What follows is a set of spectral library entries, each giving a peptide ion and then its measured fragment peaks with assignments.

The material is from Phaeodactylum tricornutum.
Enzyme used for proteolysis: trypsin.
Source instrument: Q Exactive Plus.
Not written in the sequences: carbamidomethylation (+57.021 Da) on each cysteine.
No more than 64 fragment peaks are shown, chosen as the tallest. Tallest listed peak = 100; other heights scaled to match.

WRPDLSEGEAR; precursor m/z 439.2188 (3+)
98.0968; 6
101.0712; 11
102.0552; 41 "immonium E"
110.0714; 17
112.0871; 7 "immonium R-NH3"
115.0868; 9
120.0807; 39
129.1021; 64
130.0497; 9
130.0647; 8
130.0862; 12
132.0806; 15
136.0754; 68
141.0656; 5
141.1017; 10
143.1176; 29
147.0761; 7
147.1124; 17
155.1174; 10
158.0918; 16 "y1-NH3"
159.0914; 17 "immonium W"
169.0610; 6 "int. EG-H2O"
169.0966; 8
170.0596; 20
175.1187; 49 "y1"
186.1234; 11
187.0715; 8 "int. EG"
187.1438; 30
189.0867; 12 "int. SE-CO"
197.1282; 8
199.0706; 6 "int. SE-H2O"
200.1392; 24
201.1232; 12 "int. LS"
204.1337; 12
213.0864; 13 "int. PD"
217.0813; 8 "int. SE"
229.1304; 11 "y2-NH3"
235.1434; 37
246.1553; 65 "y2"
248.1602; 10
256.1296; 7
260.1960; 5
263.1371; 8
269.6231; 16 "b4-NH3^2"
312.1680; 7
320.6818; 6
326.1609; 23 "b2-NH3"
343.1868; 15 "b2"
369.1841; 9 "int. RPD"
375.1992; 7 "y3"
428.2876; 13
432.2189; 73 "y4"
459.2678; 17
483.2814; 7
530.2549; 20
543.2484; 14 "y5-H2O"
555.2662; 100 "b4"
561.2613; 35 "y5"
605.2870; 6
614.3852; 16
648.2874; 22 "y6"
668.3489; 23 "b5"
737.3693; 17 "b6-H2O"
755.3810; 9 "b6"
Confidence in the match: near certain

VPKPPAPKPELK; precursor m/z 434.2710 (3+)
98.9841; 100
100.9882; 2
101.0707; 3
102.0547; 9 "immonium E"
110.0708; 13
112.0866; 2
115.0862; 3
120.0802; 13
126.0543; 2
127.0860; 9
129.1015; 94 "y1-H2O"
130.0856; 15 "y1-NH3"
136.0748; 22
141.0654; 2
141.1014; 3
143.1167; 2
147.1118; 18 "y1"
155.0811; 3
159.0755; 2
169.0961; 2
169.1318; 4 "a2"
173.1274; 2
175.1177; 11
185.0907; 2
195.1107; 3
197.1261; 6 "b2"
207.1123; 2
208.9510; 12
210.9487; 33
212.9461; 8
226.1183; 2
226.1534; 37
227.1010; 3
232.1541; 2
242.1845; 3 "y2-H2O"
244.1640; 8
254.1501; 3
260.1947; 17 "y2"
266.1477; 3 "int. PPA"
303.4857; 2
320.9162; 2
322.9135; 6
340.1835; 2 "int. PEL"
356.2229; 3 "y6^2"
401.2456; 19 "y11^3"
415.7400; 3
440.2666; 11 "y8^2"
447.3436; 2
463.1877; 2
471.7758; 3
479.7867; 3 "y9-H2O^2"
486.2919; 15 "y4"
488.7917; 60 "y9^2"
491.2933; 8 "int. PKPPA"
552.8369; 7 "y10^2"
556.3608; 2
565.3269; 2 "int. PKPEL"
711.4338; 10 "y6"
717.3881; 9
782.4663; 2 "y7"
830.4707; 2
848.4863; 2
879.5173; 9 "y8"
976.5818; 12 "y9"
Confidence in the match: near certain

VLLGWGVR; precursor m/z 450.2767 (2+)
69.0704; 2
70.0658; 14
72.0814; 54 "immonium V"
74.0605; 2
75.0559; 1
84.0449; 7
84.0812; 7
86.0969; 100 "immonium L/I"
87.0557; 3
88.0396; 2
101.0713; 5
102.0552; 6
110.0712; 4
112.0871; 4 "immonium R-NH3"
113.0712; 1
115.0869; 3
116.0707; 3
120.0809; 12
129.1022; 9
130.0647; 2
130.0864; 3
132.0799; 3
136.0754; 6
143.1180; 5 "int. LG-CO"
147.1123; 4
157.1335; 1
158.0921; 14 "y1-NH3"
159.0912; 11 "immonium W"
170.0598; 6
171.1123; 2 "int. LG"
173.1287; 1
175.1187; 20 "y1"
177.1021; 2
185.1645; 56 "a2"
187.1440; 3
191.0445; 2
193.0965; 3
197.1280; 3
199.1803; 6 "int. LL-CO"
201.1227; 3
204.1336; 2
213.1594; 27 "b2"
227.1753; 1 "int. LL"
243.1081; 1
244.1071; 2 "int. GW"
248.1279; 3
250.6346; 1 "y4-NH3^2"
257.1605; 1 "y2-NH3"
301.1279; 2 "int. GWG"
314.1821; 4 "y3-NH3"
331.2075; 5 "y3"
372.2001; 2
397.2195; 2
400.1979; 1 "int. GWGV"
414.2146; 2 "int. LGWG"
487.2664; 3
500.2586; 1 "y4-NH3"
517.2880; 6 "y4"
526.2614; 5
557.2828; 2 "y5-NH3"
574.3083; 37 "y5"
687.3921; 44 "y6"
800.4767; 6 "y7"
Confidence in the match: near certain